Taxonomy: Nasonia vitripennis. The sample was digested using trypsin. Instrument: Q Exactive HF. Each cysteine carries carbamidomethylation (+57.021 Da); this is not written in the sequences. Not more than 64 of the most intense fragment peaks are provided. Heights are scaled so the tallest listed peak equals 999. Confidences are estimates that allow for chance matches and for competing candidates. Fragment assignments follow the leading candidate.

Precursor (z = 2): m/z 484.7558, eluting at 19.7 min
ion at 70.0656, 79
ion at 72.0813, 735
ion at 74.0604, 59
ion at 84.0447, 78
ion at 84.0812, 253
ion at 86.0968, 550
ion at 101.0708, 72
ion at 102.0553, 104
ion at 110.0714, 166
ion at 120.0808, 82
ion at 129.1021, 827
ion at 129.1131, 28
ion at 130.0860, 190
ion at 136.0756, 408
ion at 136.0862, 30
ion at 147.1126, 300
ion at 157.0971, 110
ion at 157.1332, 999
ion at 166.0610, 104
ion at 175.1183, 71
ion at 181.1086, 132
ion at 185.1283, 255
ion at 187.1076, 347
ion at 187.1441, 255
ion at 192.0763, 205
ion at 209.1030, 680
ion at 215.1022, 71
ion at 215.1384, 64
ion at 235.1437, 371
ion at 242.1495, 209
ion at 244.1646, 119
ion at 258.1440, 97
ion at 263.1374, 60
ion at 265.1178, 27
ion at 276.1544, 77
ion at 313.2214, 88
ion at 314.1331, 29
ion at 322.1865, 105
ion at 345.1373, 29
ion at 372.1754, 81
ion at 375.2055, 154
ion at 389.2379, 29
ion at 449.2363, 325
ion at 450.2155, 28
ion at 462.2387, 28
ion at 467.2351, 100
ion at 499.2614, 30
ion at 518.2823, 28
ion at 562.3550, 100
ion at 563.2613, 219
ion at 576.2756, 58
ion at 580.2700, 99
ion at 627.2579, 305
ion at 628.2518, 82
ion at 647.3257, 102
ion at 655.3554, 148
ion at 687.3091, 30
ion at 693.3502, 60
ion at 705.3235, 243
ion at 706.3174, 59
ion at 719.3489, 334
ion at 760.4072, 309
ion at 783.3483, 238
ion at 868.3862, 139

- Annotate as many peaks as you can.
  147.1126 is y(1) +K, 276.1544 is y(2) +E, 389.2379 is y(3) +L, 518.2823 is y(4) +E, 647.3257 is y(5) +E, 760.4072 is y(6) +L, 449.2363 is y(7)²⁺ +H, 209.1030 is b(2) +AH, 322.1865 is b(3) +L, 580.2700 is b(5) +EE, 693.3502 is b(6) +L, 129.1021 is y(1)-H2O, 130.0860 is y(1)-NH3, 258.1440 is y(2)-H2O, 181.1086 is a(2), 372.1754 is int(LEE), 84.0447 is imm E-H2O, 84.0812 is imm K-NH3, 86.0968 is imm L/I, 102.0553 is imm E, 110.0714 is imm H

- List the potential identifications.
  - AHLEELEK - 99%